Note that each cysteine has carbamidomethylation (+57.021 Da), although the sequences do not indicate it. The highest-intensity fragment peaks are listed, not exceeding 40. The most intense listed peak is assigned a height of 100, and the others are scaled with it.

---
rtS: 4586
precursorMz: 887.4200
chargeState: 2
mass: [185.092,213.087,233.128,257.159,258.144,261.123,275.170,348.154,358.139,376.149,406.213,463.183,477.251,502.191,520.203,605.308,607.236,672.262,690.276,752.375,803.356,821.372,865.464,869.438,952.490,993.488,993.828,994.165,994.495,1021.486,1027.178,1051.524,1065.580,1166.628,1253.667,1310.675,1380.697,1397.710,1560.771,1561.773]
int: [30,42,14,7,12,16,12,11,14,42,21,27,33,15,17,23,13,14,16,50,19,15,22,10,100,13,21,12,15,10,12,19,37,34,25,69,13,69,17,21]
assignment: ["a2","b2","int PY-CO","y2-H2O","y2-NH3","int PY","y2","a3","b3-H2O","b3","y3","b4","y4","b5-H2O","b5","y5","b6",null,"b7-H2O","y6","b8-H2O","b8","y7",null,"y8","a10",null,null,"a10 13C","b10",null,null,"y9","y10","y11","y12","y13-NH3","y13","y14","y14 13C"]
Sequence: DPYSGSTISLFQAMQK as its M+1 isotope (probable)
Molecular formula: C78H121N19O26S
Matched intensity: 91%
Protein match: Plectin (PLEC, Q15149)
Residues: 3575-3590
Species: Homo sapiens
Precursor neutral mass: 1772.825 Da (M+1 peak)

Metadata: The sample is from Homo sapiens. Sample conditions: material: exosomes (extracellular vesicles) from AML blasts; clinical group: acute myeloid leukemia; method: LC-MS/MS, Q Exactive. Cleavage enzyme: trypsin. The method of fragmentation was HCD.